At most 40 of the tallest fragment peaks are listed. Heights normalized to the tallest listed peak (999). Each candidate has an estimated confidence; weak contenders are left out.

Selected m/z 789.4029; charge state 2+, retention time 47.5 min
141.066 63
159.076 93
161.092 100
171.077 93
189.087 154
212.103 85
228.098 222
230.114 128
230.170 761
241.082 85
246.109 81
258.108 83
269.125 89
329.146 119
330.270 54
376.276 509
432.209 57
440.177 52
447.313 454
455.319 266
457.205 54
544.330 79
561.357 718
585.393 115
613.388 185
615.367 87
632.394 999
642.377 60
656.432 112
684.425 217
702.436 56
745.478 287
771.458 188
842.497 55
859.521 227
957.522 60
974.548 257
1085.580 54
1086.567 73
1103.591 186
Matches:
#1 TSGTQEDNLANAK(+229.16) [99%]
Precursor neutral mass: 1576.791 Da
Interpreted peaks: y4 (632.39), tag ion (230.17), y3 (561.36), y1 (376.28), y2 (447.31), y5 (745.48), y7 (974.55), y6 (859.52), b3-H2O (228.10), y8 (1103.59), b2 (189.09), internal TQ (230.11), b4-H2O (329.15), a2 (161.09), internal GT (159.08), b2-H2O (171.08), y4-NH3 (615.37), internal TQ-H2O (212.10), internal QE (258.11), b3 (246.11), y3-NH3 (544.33), y8-NH3 (1086.57), internal GT-H2O (141.07), y7-NH3 (957.52), y6-NH3 (842.50), b5-H2O (457.21), y8-H2O (1085.58)

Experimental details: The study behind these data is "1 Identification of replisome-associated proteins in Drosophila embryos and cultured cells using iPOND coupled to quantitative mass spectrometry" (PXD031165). Sample origin: Drosophila melanogaster. The sample: extract: iPOND streptavidin pull-down of EdU-labelled nascent chromatin; multiplexed conditions: EdU pulse and thymidine chase replicates. Proteolytic enzyme: trypsin. Dissociation method: HCD.